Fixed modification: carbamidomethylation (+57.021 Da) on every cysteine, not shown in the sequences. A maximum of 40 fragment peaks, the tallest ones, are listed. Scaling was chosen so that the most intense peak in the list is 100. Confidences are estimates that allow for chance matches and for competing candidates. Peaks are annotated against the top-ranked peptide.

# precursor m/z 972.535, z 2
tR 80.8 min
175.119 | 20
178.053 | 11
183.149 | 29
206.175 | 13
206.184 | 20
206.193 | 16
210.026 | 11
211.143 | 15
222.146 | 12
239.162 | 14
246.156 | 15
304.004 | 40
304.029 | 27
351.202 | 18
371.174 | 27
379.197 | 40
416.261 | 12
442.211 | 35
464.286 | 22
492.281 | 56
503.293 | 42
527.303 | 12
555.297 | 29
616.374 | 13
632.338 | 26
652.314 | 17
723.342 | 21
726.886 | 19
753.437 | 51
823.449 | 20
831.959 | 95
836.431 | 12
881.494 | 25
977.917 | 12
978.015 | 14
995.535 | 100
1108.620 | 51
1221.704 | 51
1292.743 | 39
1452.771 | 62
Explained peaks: 175.119 [y1], 183.149 [int(IP-CO)], 211.143 [int(IP)], 246.156 [y2], 351.202 [a4], 371.174 [int(PLC)], 379.197 [b4], 416.261 [y4], 442.211 [int(PLCA)], 464.286 [a5], 492.281 [b5], 503.293 [y5], 555.297 [int(PLCAL)], 616.374 [y6], 652.314 [b6], 723.342 [b7], 726.886 [y13++], 753.437 [y7], 823.449 [y15-NH3++], 831.959 [y15++], 836.431 [b8], 881.494 [y8], 995.535 [y9], 1108.620 [y10], 1221.704 [y11], 1292.743 [y12], 1452.771 [y13]
Possible identities: {"(-17.03)-QGIPLCALINQHLSGLAR": "90%"}
PTMs: cyclisation to pyroglutamate on the N-terminus
Molecular formula: C85H142N26O24S
Monoisotopic mass: 1943.0411 Da
Matched intensity: 80%
Backbone bonds with an ion: 14 of 17
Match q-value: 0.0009
From protein: Phosducin-like protein 3 (PDCL3, Q9H2J4)
Protein positions: 122-139
Neutral mass: 1943.055 Da
Residues whose order the peaks leave open: Q1-I3, G15-L16

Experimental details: Taxon: Homo sapiens. Sample details: material: oocyte (single cell); time: metaphase II; treatment: in vitro maturation. Digestion enzyme: trypsin. Setup: Q Exactive HF, HCD.